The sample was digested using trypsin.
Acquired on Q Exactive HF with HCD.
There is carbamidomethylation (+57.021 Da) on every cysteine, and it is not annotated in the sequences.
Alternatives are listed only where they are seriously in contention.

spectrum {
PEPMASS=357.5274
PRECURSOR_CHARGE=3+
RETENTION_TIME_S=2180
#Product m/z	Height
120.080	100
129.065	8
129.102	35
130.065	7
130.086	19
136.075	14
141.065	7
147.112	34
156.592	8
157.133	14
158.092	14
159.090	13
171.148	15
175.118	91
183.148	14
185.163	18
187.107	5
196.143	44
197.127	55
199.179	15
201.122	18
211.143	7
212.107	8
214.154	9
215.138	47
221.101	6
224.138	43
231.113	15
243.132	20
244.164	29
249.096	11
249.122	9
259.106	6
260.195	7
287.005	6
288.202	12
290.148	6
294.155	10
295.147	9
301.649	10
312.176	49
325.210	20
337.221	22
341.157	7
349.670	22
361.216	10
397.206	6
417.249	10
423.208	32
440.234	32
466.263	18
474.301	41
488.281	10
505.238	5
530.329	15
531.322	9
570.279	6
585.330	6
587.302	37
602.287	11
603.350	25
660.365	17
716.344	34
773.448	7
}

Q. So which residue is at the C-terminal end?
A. It is arginine (R).

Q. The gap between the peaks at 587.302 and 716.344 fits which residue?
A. Gap: 129.042 | Match: glutamate (E) | Residue mass: 129.043

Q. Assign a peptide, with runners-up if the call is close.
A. QLIEFQHR (99%)

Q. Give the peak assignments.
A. y1 = 175.118, y2 = 312.176, y2++ = 156.592, y3 = 440.234, y4 = 587.302, y4++ = 294.155, y5 = 716.344, y1-NH3 = 158.092, y2-NH3 = 295.147, y3-NH3 = 423.208, y3-NH3++ = 212.107, y4-NH3 = 570.279, y5-H2O++ = 349.670, b2-H2O = 224.138, b3-H2O = 337.221, b4-H2O = 466.263, a2 = 214.154, int(IE-CO) = 215.138, int(IE) = 243.132, F immonium = 120.080

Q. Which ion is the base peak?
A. m/z 120.080 is F immonium: the immonium ion of phenylalanine.

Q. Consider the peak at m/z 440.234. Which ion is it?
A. m/z 440.234 is y3: the last 3 residues (QHR), charge 1+.

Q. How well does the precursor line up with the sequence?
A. Referenced to the computed m/z of 357.5296, the error is -6.1 ppm.